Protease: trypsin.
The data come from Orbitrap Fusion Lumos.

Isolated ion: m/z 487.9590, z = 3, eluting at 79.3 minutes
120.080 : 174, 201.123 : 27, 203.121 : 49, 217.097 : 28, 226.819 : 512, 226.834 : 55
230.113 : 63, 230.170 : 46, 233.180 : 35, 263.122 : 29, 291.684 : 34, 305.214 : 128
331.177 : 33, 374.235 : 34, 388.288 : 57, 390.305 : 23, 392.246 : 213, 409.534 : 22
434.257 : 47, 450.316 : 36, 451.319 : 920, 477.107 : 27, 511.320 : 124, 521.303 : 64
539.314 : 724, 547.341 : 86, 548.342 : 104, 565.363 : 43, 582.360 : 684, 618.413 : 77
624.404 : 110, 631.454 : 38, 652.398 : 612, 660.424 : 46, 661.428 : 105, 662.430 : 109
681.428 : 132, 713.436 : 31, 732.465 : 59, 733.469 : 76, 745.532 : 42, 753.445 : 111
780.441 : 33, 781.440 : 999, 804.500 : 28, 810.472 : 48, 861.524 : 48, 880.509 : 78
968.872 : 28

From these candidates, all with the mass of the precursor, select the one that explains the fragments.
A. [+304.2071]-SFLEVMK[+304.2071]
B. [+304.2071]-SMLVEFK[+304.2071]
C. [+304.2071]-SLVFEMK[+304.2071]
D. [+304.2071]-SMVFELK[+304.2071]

Candidate A. b and y ions matched: 10 for A, 2 for B, 5 for C and 2 for D.

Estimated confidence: confident, 98%
Fragment annotation:
451.319 y1
582.360 y2
291.684 y2 2+
681.428 y3
810.472 y4
392.246 b1
539.314 b2
652.398 b3
781.440 b4
880.509 b5
521.303 b2-H2O
511.320 a2
624.404 a3
753.445 a4
120.080 imm F
305.214 intact tag